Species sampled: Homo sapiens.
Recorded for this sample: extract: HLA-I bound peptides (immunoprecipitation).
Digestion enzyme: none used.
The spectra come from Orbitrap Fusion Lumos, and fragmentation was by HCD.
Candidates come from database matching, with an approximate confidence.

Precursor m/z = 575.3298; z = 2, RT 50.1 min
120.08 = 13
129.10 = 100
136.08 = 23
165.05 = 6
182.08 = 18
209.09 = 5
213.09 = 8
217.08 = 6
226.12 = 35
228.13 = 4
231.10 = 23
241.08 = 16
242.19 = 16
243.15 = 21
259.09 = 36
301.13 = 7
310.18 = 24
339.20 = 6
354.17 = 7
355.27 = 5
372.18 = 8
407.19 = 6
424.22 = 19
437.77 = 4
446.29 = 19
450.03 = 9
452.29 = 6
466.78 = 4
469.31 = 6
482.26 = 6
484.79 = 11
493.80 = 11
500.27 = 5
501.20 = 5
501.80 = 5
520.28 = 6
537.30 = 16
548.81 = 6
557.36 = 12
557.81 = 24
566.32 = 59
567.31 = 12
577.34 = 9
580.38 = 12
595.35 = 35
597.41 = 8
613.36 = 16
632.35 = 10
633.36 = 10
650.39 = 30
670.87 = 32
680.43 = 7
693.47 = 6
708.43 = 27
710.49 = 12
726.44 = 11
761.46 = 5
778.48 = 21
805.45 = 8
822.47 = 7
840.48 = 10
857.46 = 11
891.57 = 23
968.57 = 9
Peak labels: {"y1": 182.08, "y2": 310.18, "y3": 424.22, "y4": 537.30, "y5": 650.39, "y6": 778.48, "y7": 891.57, "y7 2+": 446.29, "b2": 259.09, "b3": 372.18, "b4": 500.27, "b5": 613.36, "b6": 726.44, "b7": 840.48, "b8": 968.57, "b8 2+": 484.79, "y3-NH3": 407.19, "y4-NH3": 520.28, "y5-NH3": 633.36, "y6-NH3": 761.46, "y7-NH3 2+": 437.77, "y8-H2O 2+": 501.80, "b2-H2O": 241.08, "b3-H2O": 354.17, "b4-H2O": 482.26, "b5-H2O": 595.35, "b6-H2O": 708.43, "b7-H2O": 822.47, "a2": 231.10, "precursor-H2O 2+": 566.32, "internal-IN": 228.13, "internal-LK": 242.19, "internal-NK": 243.15, "internal-LKL": 355.27, "internal-KLIN": 469.31, "Y immonium": 136.08}
Likeliest peptide: EELKLINKY
Chance of being right: 99%
Modified residues: none
Monoisotopic mass: 1148.6441 Da
Matched intensity: 59%
Cleavages seen: 7 of 8
Organism: Homo sapiens
Residues the ladder does not order: none